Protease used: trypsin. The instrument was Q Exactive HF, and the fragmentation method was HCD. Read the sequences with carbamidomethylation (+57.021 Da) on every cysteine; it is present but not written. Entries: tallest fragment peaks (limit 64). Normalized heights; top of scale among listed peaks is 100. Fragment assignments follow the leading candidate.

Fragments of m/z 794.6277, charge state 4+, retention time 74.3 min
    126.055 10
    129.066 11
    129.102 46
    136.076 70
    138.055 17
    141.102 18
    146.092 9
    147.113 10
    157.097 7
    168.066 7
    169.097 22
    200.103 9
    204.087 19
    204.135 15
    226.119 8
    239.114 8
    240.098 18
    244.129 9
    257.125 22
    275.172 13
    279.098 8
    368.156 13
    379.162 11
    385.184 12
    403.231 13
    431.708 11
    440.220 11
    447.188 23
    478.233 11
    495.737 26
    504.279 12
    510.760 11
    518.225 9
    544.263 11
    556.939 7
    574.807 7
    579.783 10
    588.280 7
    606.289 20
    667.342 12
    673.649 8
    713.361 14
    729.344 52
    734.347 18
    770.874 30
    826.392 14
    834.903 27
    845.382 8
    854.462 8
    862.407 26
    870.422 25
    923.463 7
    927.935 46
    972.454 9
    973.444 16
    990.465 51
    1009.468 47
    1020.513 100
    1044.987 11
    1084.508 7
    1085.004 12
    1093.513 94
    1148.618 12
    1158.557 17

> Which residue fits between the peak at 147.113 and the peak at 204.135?
Measured gap 57.022 versus residue mass 57.021: a match to glycine (G).

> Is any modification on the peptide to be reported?
No, none.

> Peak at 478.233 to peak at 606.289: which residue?
Difference 128.056, in line with glutamine (Q) (residue mass 128.059).

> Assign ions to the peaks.
1020.513,y11
1093.513,y21(2+)
136.076,immonium Y
729.344,y21(3+)
990.465,b9
1009.468,y19(2+)
927.935,y18(2+)
129.102,a2
770.874,y15(2+)
834.903,y16(2+)
862.407,b8
870.422,y17(2+)
447.188,int. PAYD
257.125,int. QQ
169.097,int. PA
606.289,b6
141.102,int. PA-CO
734.347,b7
1158.557,b11
973.444,b9-NH3
204.135,y2
826.392,y16-NH3(2+)
713.361,y14(2+)
275.172,y3
403.231,y5
504.279,y6
1085.004,y21-NH3(2+)
1148.618,y12
667.342,y7
385.184,int. QQQ
510.760,y11(2+)
1044.987,y20(2+)
379.162,int. GSYA
129.066,int. GA
478.233,b5
147.113,y1
200.103,int. AQ
244.129,b3
518.225,int. PAYDA
972.454,b9-H2O
845.382,b8-NH3
226.119,b3-H2O
279.098,int. YD
923.463,y10
574.807,y12(2+)
1084.508,y21-H2O(2+)
588.280,b6-H2O
157.097,b2
556.939,y16(3+)

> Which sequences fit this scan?
1. VGSYAQQQQPAYDAQDNYKPGAQYTGAAGK (99%)

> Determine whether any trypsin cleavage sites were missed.
None were missed.

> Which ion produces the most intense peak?
m/z 1020.513 represents y11, namely the last 11 residues (PGAQYTGAAGK), charge 1+.

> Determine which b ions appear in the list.
b2, b3, b5, b6, b7, b8, b9 and b11.